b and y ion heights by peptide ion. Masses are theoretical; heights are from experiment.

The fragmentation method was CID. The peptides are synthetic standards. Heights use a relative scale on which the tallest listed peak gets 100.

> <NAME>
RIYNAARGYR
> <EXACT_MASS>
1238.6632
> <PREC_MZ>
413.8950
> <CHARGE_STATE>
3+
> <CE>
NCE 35
| peak | m/z | I(rel) | assignment |
| :-: | :-: | :-: | :-: |
| 1 | 175.119 | 16 | y1 |
| 2 | 198.106 | 1 | y3 2+ |
| 3 | 217.132 | 1 | b3 2+ |
| 4 | 270.192 | 7 | b2 |
| 5 | 274.153 | 3 | b4 2+ |
| 6 | 276.156 | 4 | y4 2+ |
| 7 | 309.672 | 2 | b5 2+ |
| 8 | 311.675 | 3 | y5 2+ |
| 9 | 338.182 | 11 | y2 |
| 10 | 345.190 | 3 | b6 2+ |
| 11 | 347.193 | 5 | y6 2+ |
| 12 | 395.204 | 45 | y3 |
| 13 | 423.241 | 7 | b7 2+ |
| 14 | 433.256 | 15 | b3 |
| 15 | 451.751 | 10 | b8 2+ |
| 16 | 485.746 | 30 | y8 2+ |
| 17 | 533.283 | 34 | b9 2+ |
| 18 | 542.288 | 100 | y9 2+ |
| 19 | 547.299 | 35 | b4 |
| 20 | 551.305 | 1 | y4 |
| 21 | 618.336 | 16 | b5 |
| 22 | 622.342 | 1 | y5 |
| 23 | 689.373 | 6 | b6 |
| 24 | 693.379 | 1 | y6 |
| 25 | 807.422 | 1 | y7 |
| 26 | 902.495 | 1 | b8 |
| 27 | 970.485 | 1 | y8 |
| 28 | 1083.569 | 1 | y9 |
END

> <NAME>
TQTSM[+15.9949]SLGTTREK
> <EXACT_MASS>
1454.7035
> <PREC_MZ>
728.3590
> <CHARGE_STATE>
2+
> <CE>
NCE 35
| peak | m/z | I(rel) | assignment |
| :-: | :-: | :-: | :-: |
| 1 | 230.114 | 14 | b2 |
| 2 | 276.155 | 4 | y2 |
| 3 | 331.161 | 10 | b3 |
| 4 | 346.190 | 2 | y6 2+ |
| 5 | 418.193 | 3 | b4 |
| 6 | 432.257 | 12 | y3 |
| 7 | 446.248 | 1 | y8 2+ |
| 8 | 519.766 | 5 | y9 2+ |
| 9 | 533.304 | 25 | y4 |
| 10 | 563.282 | 20 | y10 2+ |
| 11 | 565.229 | 5 | b5 |
| 12 | 590.785 | 4 | b11 2+ |
| 13 | 613.806 | 100 | y11 2+ |
| 14 | 634.352 | 22 | y5 |
| 15 | 652.261 | 5 | b6 |
| 16 | 655.306 | 26 | b12 2+ |
| 17 | 677.835 | 10 | y12 2+ |
| 18 | 691.373 | 83 | y6 |
| 19 | 765.345 | 5 | b7 |
| 20 | 804.457 | 21 | y7 |
| 21 | 822.366 | 3 | b8 |
| 22 | 891.489 | 44 | y8 |
| 23 | 923.414 | 2 | b9 |
| 24 | 1024.462 | 8 | b10 |
| 25 | 1038.525 | 18 | y9 |
| 26 | 1125.557 | 27 | y10 |
| 27 | 1180.563 | 14 | b11 |
| 28 | 1226.604 | 42 | y11 |
| 29 | 1309.605 | 15 | b12 |
END

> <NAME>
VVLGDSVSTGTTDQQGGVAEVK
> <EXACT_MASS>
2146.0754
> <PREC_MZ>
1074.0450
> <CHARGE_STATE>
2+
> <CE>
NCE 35
| peak | m/z | I(rel) | assignment |
| :-: | :-: | :-: | :-: |
| 1 | 312.228 | 1 | b3 |
| 2 | 369.250 | 1 | b4 |
| 3 | 375.224 | 4 | y3 |
| 4 | 446.261 | 16 | y4 |
| 5 | 484.277 | 4 | b5 |
| 6 | 545.329 | 3 | y5 |
| 7 | 566.286 | 1 | y11 2+ |
| 8 | 571.309 | 5 | b6 |
| 9 | 602.351 | 5 | y6 |
| 10 | 616.810 | 1 | y12 2+ |
| 11 | 645.320 | 1 | y13 2+ |
| 12 | 659.372 | 21 | y7 |
| 13 | 670.377 | 15 | b7 |
| 14 | 695.844 | 1 | y14 2+ |
| 15 | 739.360 | 5 | y15 2+ |
| 16 | 757.409 | 6 | b8 |
| 17 | 787.431 | 10 | y8 |
| 18 | 788.894 | 1 | y16 2+ |
| 19 | 832.410 | 1 | y17 2+ |
| 20 | 858.457 | 5 | b9 |
| 21 | 889.924 | 1 | y18 2+ |
| 22 | 915.478 | 19 | b10 |
| 23 | 915.489 | 19 | y9 |
| 24 | 918.435 | 12 | y19 2+ |
| 25 | 974.977 | 39 | y20 2+ |
| 26 | 1016.526 | 6 | b11 |
| 27 | 1024.511 | 1 | y21 2+ |
| 28 | 1030.516 | 23 | y10 |
| 29 | 1117.573 | 3 | b12 |
| 30 | 1131.564 | 30 | y11 |
| 31 | 1232.600 | 31 | b13 |
| 32 | 1232.612 | 31 | y12 |
| 33 | 1289.633 | 66 | y13 |
| 34 | 1360.659 | 6 | b14 |
| 35 | 1390.681 | 40 | y14 |
| 36 | 1477.713 | 100 | y15 |
| 37 | 1488.718 | 11 | b15 |
| 38 | 1545.739 | 4 | b16 |
| 39 | 1576.781 | 12 | y16 |
| 40 | 1602.761 | 2 | b17 |
| 41 | 1663.813 | 12 | y17 |
| 42 | 1701.829 | 18 | b18 |
| 43 | 1772.866 | 12 | b19 |
| 44 | 1778.840 | 2 | y18 |
| 45 | 1835.862 | 3 | y19 |
| 46 | 1901.909 | 10 | b20 |
| 47 | 1948.946 | 1 | y20 |
END

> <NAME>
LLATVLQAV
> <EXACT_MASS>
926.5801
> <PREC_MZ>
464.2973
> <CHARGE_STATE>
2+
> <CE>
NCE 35
| peak | m/z | I(rel) | assignment |
| :-: | :-: | :-: | :-: |
| 1 | 189.123 | 24 | y2 |
| 2 | 227.175 | 18 | b2 |
| 3 | 298.213 | 9 | b3 |
| 4 | 317.182 | 44 | y3 |
| 5 | 399.260 | 26 | b4 |
| 6 | 430.266 | 100 | y4 |
| 7 | 498.329 | 83 | b5 |
| 8 | 529.334 | 29 | y5 |
| 9 | 611.413 | 58 | b6 |
| 10 | 630.382 | 10 | y6 |
| 11 | 701.419 | 32 | y7 |
| 12 | 739.471 | 55 | b7 |
| 13 | 810.508 | 52 | b8 |
| 14 | 814.503 | 1 | y8 |
END

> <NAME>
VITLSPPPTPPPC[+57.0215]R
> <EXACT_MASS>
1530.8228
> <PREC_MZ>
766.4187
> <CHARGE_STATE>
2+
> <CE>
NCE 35
| peak | m/z | I(rel) | assignment |
| :-: | :-: | :-: | :-: |
| 1 | 314.207 | 2 | b3 |
| 2 | 335.150 | 1 | y2 |
| 3 | 412.708 | 1 | y7 2+ |
| 4 | 427.292 | 2 | b4 |
| 5 | 432.202 | 1 | y3 |
| 6 | 461.234 | 6 | y8 2+ |
| 7 | 509.761 | 62 | y9 2+ |
| 8 | 514.324 | 18 | b5 |
| 9 | 529.255 | 2 | y4 |
| 10 | 553.277 | 4 | y10 2+ |
| 11 | 609.819 | 3 | y11 2+ |
| 12 | 611.376 | 2 | b6 |
| 13 | 626.308 | 32 | y5 |
| 14 | 660.342 | 7 | y12 2+ |
| 15 | 708.429 | 1 | b7 |
| 16 | 727.356 | 1 | y6 |
| 17 | 805.482 | 1 | b8 |
| 18 | 824.408 | 3 | y7 |
| 19 | 906.529 | 22 | b9 |
| 20 | 921.461 | 9 | y8 |
| 21 | 1003.582 | 1 | b10 |
| 22 | 1018.514 | 100 | y9 |
| 23 | 1100.635 | 1 | b11 |
| 24 | 1105.546 | 13 | y10 |
| 25 | 1197.688 | 1 | b12 |
| 26 | 1218.630 | 1 | y11 |
| 27 | 1319.678 | 1 | y12 |
| 28 | 1357.718 | 1 | b13 |
END

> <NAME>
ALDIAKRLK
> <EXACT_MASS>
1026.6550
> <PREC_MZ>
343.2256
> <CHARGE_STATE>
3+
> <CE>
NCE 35
| peak | m/z | I(rel) | assignment |
| :-: | :-: | :-: | :-: |
| 1 | 147.113 | 1 | y1 |
| 2 | 185.128 | 7 | b2 |
| 3 | 208.653 | 1 | y3 2+ |
| 4 | 260.197 | 1 | y2 |
| 5 | 272.700 | 1 | y4 2+ |
| 6 | 300.155 | 1 | b3 |
| 7 | 306.689 | 1 | b6 2+ |
| 8 | 308.219 | 1 | y5 2+ |
| 9 | 364.761 | 6 | y6 2+ |
| 10 | 384.740 | 1 | b7 2+ |
| 11 | 413.239 | 8 | b4 |
| 12 | 416.298 | 1 | y3 |
| 13 | 422.274 | 100 | y7 2+ |
| 14 | 441.282 | 1 | b8 2+ |
| 15 | 478.816 | 14 | y8 2+ |
| 16 | 484.277 | 1 | b5 |
| 17 | 544.393 | 1 | y4 |
| 18 | 612.372 | 1 | b6 |
| 19 | 615.430 | 1 | y5 |
| 20 | 728.514 | 1 | y6 |
| 21 | 843.541 | 1 | y7 |
END

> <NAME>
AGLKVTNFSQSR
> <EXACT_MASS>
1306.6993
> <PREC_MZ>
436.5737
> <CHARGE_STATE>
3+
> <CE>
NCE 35
| peak | m/z | I(rel) | assignment |
| :-: | :-: | :-: | :-: |
| 1 | 129.066 | 4 | b2 |
| 2 | 175.119 | 2 | y1 |
| 3 | 195.608 | 4 | y3 2+ |
| 4 | 235.160 | 1 | b5 2+ |
| 5 | 239.124 | 12 | y4 2+ |
| 6 | 242.150 | 2 | b3 |
| 7 | 262.151 | 21 | y2 |
| 8 | 285.684 | 2 | b6 2+ |
| 9 | 312.659 | 32 | y5 2+ |
| 10 | 342.706 | 14 | b7 2+ |
| 11 | 369.680 | 9 | y6 2+ |
| 12 | 370.245 | 9 | b4 |
| 13 | 390.210 | 70 | y3 |
| 14 | 416.240 | 36 | b8 2+ |
| 15 | 420.204 | 2 | y7 2+ |
| 16 | 459.756 | 21 | b9 2+ |
| 17 | 469.313 | 4 | b5 |
| 18 | 469.738 | 4 | y8 2+ |
| 19 | 477.242 | 100 | y4 |
| 20 | 523.785 | 5 | b10 2+ |
| 21 | 533.786 | 10 | y9 2+ |
| 22 | 567.301 | 3 | b11 2+ |
| 23 | 570.361 | 7 | b6 |
| 24 | 590.328 | 20 | y10 2+ |
| 25 | 618.838 | 10 | y11 2+ |
| 26 | 624.310 | 17 | y5 |
| 27 | 684.404 | 50 | b7 |
| 28 | 738.353 | 1 | y6 |
| 29 | 831.472 | 10 | b8 |
| 30 | 839.401 | 1 | y7 |
| 31 | 918.504 | 1 | b9 |
| 32 | 1046.563 | 1 | b10 |
END

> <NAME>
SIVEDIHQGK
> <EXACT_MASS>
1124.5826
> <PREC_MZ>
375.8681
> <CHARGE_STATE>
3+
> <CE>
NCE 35
| peak | m/z | I(rel) | assignment |
| :-: | :-: | :-: | :-: |
| 1 | 147.113 | 1 | y1 |
| 2 | 201.123 | 8 | b2 |
| 3 | 204.134 | 1 | y2 |
| 4 | 235.130 | 1 | y4 2+ |
| 5 | 291.672 | 4 | y5 2+ |
| 6 | 300.192 | 1 | b3 |
| 7 | 332.193 | 1 | y3 |
| 8 | 349.185 | 1 | y6 2+ |
| 9 | 397.706 | 6 | b7 2+ |
| 10 | 413.706 | 4 | y7 2+ |
| 11 | 429.234 | 1 | b4 |
| 12 | 461.735 | 1 | b8 2+ |
| 13 | 463.241 | 100 | y8 2+ |
| 14 | 469.252 | 1 | y4 |
| 15 | 490.246 | 1 | b9 2+ |
| 16 | 519.783 | 5 | y9 2+ |
| 17 | 544.261 | 1 | b5 |
| 18 | 582.336 | 1 | y5 |
| 19 | 657.345 | 1 | b6 |
| 20 | 697.363 | 1 | y6 |
| 21 | 794.404 | 1 | b7 |
| 22 | 826.405 | 1 | y7 |
END

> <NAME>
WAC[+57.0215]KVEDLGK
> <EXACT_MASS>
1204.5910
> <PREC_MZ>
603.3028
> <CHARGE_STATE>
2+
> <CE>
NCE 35
| peak | m/z | I(rel) | assignment |
| :-: | :-: | :-: | :-: |
| 1 | 204.134 | 15 | y2 |
| 2 | 258.124 | 12 | b2 |
| 3 | 281.148 | 1 | y5 2+ |
| 4 | 317.218 | 96 | y3 |
| 5 | 323.163 | 1 | b5 2+ |
| 6 | 394.729 | 1 | y7 2+ |
| 7 | 418.154 | 23 | b3 |
| 8 | 432.245 | 22 | y4 |
| 9 | 445.197 | 1 | b7 2+ |
| 10 | 474.745 | 61 | y8 2+ |
| 11 | 510.263 | 31 | y9 2+ |
| 12 | 530.250 | 3 | b9 2+ |
| 13 | 546.249 | 11 | b4 |
| 14 | 561.288 | 32 | y5 |
| 15 | 645.318 | 14 | b5 |
| 16 | 660.356 | 49 | y6 |
| 17 | 774.360 | 16 | b6 |
| 18 | 788.451 | 36 | y7 |
| 19 | 889.387 | 100 | b7 |
| 20 | 948.482 | 54 | y8 |
| 21 | 1002.471 | 19 | b8 |
| 22 | 1019.519 | 16 | y9 |
| 23 | 1059.493 | 12 | b9 |
END

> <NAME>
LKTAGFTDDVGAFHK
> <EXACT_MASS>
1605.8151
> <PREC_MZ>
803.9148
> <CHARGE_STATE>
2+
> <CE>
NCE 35
| peak | m/z | I(rel) | assignment |
| :-: | :-: | :-: | :-: |
| 1 | 242.186 | 17 | b2 |
| 2 | 284.172 | 8 | y2 |
| 3 | 343.234 | 10 | b3 |
| 4 | 360.208 | 2 | b7 2+ |
| 5 | 387.201 | 3 | y7 2+ |
| 6 | 414.271 | 14 | b4 |
| 7 | 431.240 | 15 | y3 |
| 8 | 471.293 | 8 | b5 |
| 9 | 475.235 | 2 | b9 2+ |
| 10 | 495.238 | 1 | y9 2+ |
| 11 | 502.277 | 11 | y4 |
| 12 | 553.280 | 2 | b11 2+ |
| 13 | 559.299 | 44 | y5 |
| 14 | 568.772 | 6 | y10 2+ |
| 15 | 597.283 | 22 | y11 2+ |
| 16 | 618.361 | 35 | b6 |
| 17 | 632.801 | 29 | y12 2+ |
| 18 | 658.367 | 97 | y6 |
| 19 | 662.333 | 5 | b13 2+ |
| 20 | 683.325 | 91 | y13 2+ |
| 21 | 719.409 | 14 | b7 |
| 22 | 730.862 | 59 | b14 2+ |
| 23 | 747.373 | 43 | y14 2+ |
| 24 | 773.394 | 72 | y7 |
| 25 | 834.436 | 43 | b8 |
| 26 | 888.421 | 32 | y8 |
| 27 | 949.463 | 79 | b9 |
| 28 | 989.469 | 87 | y9 |
| 29 | 1048.531 | 28 | b10 |
| 30 | 1105.552 | 12 | b11 |
| 31 | 1136.537 | 40 | y10 |
| 32 | 1176.589 | 26 | b12 |
| 33 | 1193.559 | 100 | y11 |
| 34 | 1264.596 | 63 | y12 |
| 35 | 1323.658 | 40 | b13 |
| 36 | 1365.643 | 99 | y13 |
| 37 | 1460.717 | 16 | b14 |
| 38 | 1493.738 | 1 | y14 |
END

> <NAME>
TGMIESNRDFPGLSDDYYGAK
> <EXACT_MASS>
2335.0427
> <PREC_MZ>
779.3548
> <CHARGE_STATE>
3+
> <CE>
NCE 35
| peak | m/z | I(rel) | assignment |
| :-: | :-: | :-: | :-: |
| 1 | 275.171 | 1 | y3 |
| 2 | 290.117 | 7 | b3 |
| 3 | 403.201 | 5 | b4 |
| 4 | 416.180 | 1 | y7 2+ |
| 5 | 438.235 | 3 | y4 |
| 6 | 445.213 | 1 | b8 2+ |
| 7 | 459.696 | 1 | y8 2+ |
| 8 | 502.727 | 5 | b9 2+ |
| 9 | 516.238 | 2 | y9 2+ |
| 10 | 532.244 | 5 | b5 |
| 11 | 576.261 | 18 | b10 2+ |
| 12 | 593.275 | 100 | y11 2+ |
| 13 | 601.298 | 4 | y5 |
| 14 | 619.276 | 2 | b6 |
| 15 | 624.788 | 6 | b11 2+ |
| 16 | 653.298 | 13 | b12 2+ |
| 17 | 666.809 | 7 | y12 2+ |
| 18 | 709.840 | 29 | b13 2+ |
| 19 | 716.325 | 6 | y6 |
| 20 | 724.322 | 1 | y13 2+ |
| 21 | 733.319 | 1 | b7 |
| 22 | 753.356 | 13 | b14 2+ |
| 23 | 802.373 | 2 | y14 2+ |
| 24 | 810.870 | 2 | b15 2+ |
| 25 | 831.352 | 14 | y7 |
| 26 | 859.394 | 11 | y15 2+ |
| 27 | 889.420 | 1 | b8 |
| 28 | 902.910 | 40 | y16 2+ |
| 29 | 918.384 | 41 | y8 |
| 30 | 967.432 | 72 | y17 2+ |
| 31 | 1004.447 | 7 | b9 |
| 32 | 1031.447 | 11 | b18 2+ |
| 33 | 1031.468 | 11 | y9 |
| 34 | 1059.957 | 1 | b19 2+ |
| 35 | 1088.490 | 12 | y10 |
| 36 | 1089.494 | 13 | y19 2+ |
| 37 | 1095.476 | 4 | b20 2+ |
| 38 | 1118.005 | 1 | y20 2+ |
| 39 | 1151.515 | 45 | b10 |
| 40 | 1185.542 | 34 | y11 |
| 41 | 1248.568 | 1 | b11 |
| 42 | 1305.589 | 1 | b12 |
| 43 | 1332.611 | 2 | y12 |
| 44 | 1418.673 | 1 | b13 |
| 45 | 1447.638 | 1 | y13 |
| 46 | 1505.705 | 1 | b14 |
END

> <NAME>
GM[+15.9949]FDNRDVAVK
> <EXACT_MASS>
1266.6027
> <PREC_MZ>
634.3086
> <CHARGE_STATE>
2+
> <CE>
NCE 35
| peak | m/z | I(rel) | assignment |
| :-: | :-: | :-: | :-: |
| 1 | 205.064 | 4 | b2 |
| 2 | 246.181 | 20 | y2 |
| 3 | 266.160 | 1 | y5 2+ |
| 4 | 317.218 | 16 | y3 |
| 5 | 344.211 | 4 | y6 2+ |
| 6 | 352.133 | 2 | b3 |
| 7 | 369.155 | 5 | b6 2+ |
| 8 | 401.233 | 24 | y7 2+ |
| 9 | 416.287 | 93 | y4 |
| 10 | 426.669 | 3 | b7 2+ |
| 11 | 458.746 | 7 | y8 2+ |
| 12 | 467.159 | 11 | b4 |
| 13 | 476.203 | 6 | b8 2+ |
| 14 | 511.722 | 12 | b9 2+ |
| 15 | 531.314 | 7 | y5 |
| 16 | 532.280 | 23 | y9 2+ |
| 17 | 561.256 | 13 | b10 2+ |
| 18 | 581.202 | 10 | b5 |
| 19 | 605.798 | 16 | y10 2+ |
| 20 | 687.415 | 4 | y6 |
| 21 | 737.304 | 7 | b6 |
| 22 | 801.458 | 47 | y7 |
| 23 | 852.331 | 100 | b7 |
| 24 | 916.485 | 6 | y8 |
| 25 | 951.399 | 22 | b8 |
| 26 | 1022.436 | 66 | b9 |
| 27 | 1063.553 | 8 | y9 |
| 28 | 1121.504 | 92 | b10 |
END